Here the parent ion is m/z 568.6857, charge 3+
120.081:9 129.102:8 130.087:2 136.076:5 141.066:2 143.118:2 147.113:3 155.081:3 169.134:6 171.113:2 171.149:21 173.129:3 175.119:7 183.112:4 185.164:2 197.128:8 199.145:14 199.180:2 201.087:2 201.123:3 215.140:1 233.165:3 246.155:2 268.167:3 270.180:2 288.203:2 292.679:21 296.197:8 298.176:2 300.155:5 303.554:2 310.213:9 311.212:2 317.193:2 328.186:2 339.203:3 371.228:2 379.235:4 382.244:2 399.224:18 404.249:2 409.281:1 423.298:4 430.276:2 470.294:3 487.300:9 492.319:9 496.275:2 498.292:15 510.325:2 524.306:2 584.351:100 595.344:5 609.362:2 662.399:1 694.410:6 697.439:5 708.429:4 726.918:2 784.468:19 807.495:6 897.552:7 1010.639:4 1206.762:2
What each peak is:
mz,ion
175.119,y1
246.155,y2
317.193,y3
430.276,y4
487.300,y5
584.351,y6
292.679,y6^2
697.439,y7
784.468,y8
897.552,y9
1010.639,y10
1206.762,y12
199.145,b2
328.186,b3
399.224,b4
498.292,b5
595.344,b6
694.410,b7
807.495,b8
171.149,a2
371.228,a4
470.294,a5
143.118,internal-AV-CO
155.081,internal-PG
169.134,internal-VP-CO
171.113,internal-AV
173.129,internal-LS-CO
183.112,internal-LS-H2O
197.128,internal-VP
201.087,internal-EA
201.123,internal-LS
268.167,internal-AVP
296.197,internal-VPV
298.176,internal-SIP
300.155,internal-VEA
310.213,internal-PVL
339.203,internal-PGLA
409.281,internal-VPVL
423.298,internal-PVLL
510.325,internal-PVLLS
Proposed sequence: VVEAVPVLLSIPGLAAR - 0.99
Formula: C79H138N20O21
Mass error: +0.4 ppm
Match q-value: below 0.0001
Source protein: Cytochrome P450 2D14 (CYP2D14, Q01361)
Location: 226-242
Species: Bos taurus
Neutral mass: 1703.035 Da
Order not fixed by the main ion series: none

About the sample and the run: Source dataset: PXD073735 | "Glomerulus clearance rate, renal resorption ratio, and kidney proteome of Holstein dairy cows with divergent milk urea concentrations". The sample derives from Bos taurus. Recorded for this sample: strain: German Holstein; material: kidney cortex and medulla; medium: total mixed ration, 15% crude protein. Protease used: trypsin. The mass spectrometer used for acquisition was Q Exactive HF.